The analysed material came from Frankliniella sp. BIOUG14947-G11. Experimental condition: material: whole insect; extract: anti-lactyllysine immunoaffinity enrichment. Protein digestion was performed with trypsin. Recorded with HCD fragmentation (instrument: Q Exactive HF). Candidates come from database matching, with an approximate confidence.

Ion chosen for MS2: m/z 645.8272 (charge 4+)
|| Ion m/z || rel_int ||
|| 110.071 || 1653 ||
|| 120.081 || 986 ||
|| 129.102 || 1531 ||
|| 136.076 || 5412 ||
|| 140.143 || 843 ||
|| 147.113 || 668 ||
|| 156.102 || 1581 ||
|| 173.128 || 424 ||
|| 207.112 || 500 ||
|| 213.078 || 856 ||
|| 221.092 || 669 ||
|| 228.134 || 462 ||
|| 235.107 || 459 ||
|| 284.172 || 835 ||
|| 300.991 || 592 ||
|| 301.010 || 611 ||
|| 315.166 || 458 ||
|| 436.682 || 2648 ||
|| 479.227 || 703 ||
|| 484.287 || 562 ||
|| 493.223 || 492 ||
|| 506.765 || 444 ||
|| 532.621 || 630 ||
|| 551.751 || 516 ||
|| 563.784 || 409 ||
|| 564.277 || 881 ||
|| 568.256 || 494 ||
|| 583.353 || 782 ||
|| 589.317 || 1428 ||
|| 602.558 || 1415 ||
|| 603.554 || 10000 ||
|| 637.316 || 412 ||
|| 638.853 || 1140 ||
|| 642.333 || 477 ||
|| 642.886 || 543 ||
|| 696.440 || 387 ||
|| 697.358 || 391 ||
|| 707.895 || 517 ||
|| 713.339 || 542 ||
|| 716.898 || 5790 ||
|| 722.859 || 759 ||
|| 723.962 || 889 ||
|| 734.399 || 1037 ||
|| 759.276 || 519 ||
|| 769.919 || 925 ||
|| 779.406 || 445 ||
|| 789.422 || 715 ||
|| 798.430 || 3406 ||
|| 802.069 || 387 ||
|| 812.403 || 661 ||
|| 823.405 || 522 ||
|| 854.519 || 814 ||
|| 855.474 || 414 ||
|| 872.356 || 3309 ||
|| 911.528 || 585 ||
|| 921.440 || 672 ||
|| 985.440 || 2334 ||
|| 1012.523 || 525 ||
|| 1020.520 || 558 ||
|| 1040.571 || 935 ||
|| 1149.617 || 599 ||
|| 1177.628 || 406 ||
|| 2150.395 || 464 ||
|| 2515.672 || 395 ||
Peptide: IGSHM[Oxidation]TGGDLYGVVHENTLVK[Lactyl]HK [probable]
Mods: oxidation on M5 and lactylation on K21
Chemical formula: C112H178N32O36S
Error: -0.2 ppm
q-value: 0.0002
From protein: H(+)-transporting two-sector ATPase (LOC113203977, A0A6J1S7P8)
Observed mass: 2579.280 Da
Order not fixed by the main ion series: I1-D9, G12-V13, N17-T18
Annotation: [(147.11, "y1 +K"), (284.17, "y2 +H"), (484.29, "y3 +K[Lactyl]"), (583.35, "y4 +V"), (696.44, "y5 +L"), (911.53, "y7 +NT"), (1040.57, "y8 +E"), (1177.63, "y9 +H"), (589.32, "y9++"), (638.85, "y10++ +V"), (716.90, "y12++ +GV"), (798.43, "y13++ +Y"), (532.62, "y13+++"), (872.36, "b9"), (436.68, "b9++"), (985.44, "b10 +L"), (493.22, "b10++"), (129.10, "y1-H2O"), (707.90, "y12-H2O++"), (789.42, "y13-H2O++"), (921.44, "b10-CH4SO"), (221.09, "internal YG"), (110.07, "Imm-H"), (136.08, "Imm-Y")]